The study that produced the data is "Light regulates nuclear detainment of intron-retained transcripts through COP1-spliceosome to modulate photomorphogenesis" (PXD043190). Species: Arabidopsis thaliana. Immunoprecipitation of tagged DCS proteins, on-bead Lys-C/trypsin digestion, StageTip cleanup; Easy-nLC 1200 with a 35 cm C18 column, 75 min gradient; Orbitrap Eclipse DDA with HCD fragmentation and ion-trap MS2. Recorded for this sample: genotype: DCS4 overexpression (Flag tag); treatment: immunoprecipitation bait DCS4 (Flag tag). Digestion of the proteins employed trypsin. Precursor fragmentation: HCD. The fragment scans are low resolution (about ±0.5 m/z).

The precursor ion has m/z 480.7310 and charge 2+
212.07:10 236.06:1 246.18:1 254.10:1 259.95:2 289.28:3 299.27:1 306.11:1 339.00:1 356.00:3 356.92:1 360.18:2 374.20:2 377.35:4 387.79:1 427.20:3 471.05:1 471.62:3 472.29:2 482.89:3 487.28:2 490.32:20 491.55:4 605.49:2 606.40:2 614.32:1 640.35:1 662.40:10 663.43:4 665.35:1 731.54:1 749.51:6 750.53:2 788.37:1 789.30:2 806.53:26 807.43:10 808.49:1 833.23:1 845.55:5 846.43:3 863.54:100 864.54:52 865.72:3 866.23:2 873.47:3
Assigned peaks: 377.35 [y3] | 490.32 [y4] | 605.49 [y5] | 662.40 [y6] | 749.51 [y7] | 806.53 [y8] | 863.54 [y9] | 212.07 [b3] | 289.28 [y2-NH3] | 360.18 [y3-NH3] | 845.55 [y9-H2O] | 663.43 [y6 iso1] | 750.53 [y7 iso1] | 807.43 [y8 iso1] | 864.54 [y9 iso1]
Rank 1: PGGSGDIAMR - 0.99
Modified residues: none
Precursor neutral mass: 959.447 Da
Specificity: one end was not made by the enzyme
Residues the ladder does not order: A8-R10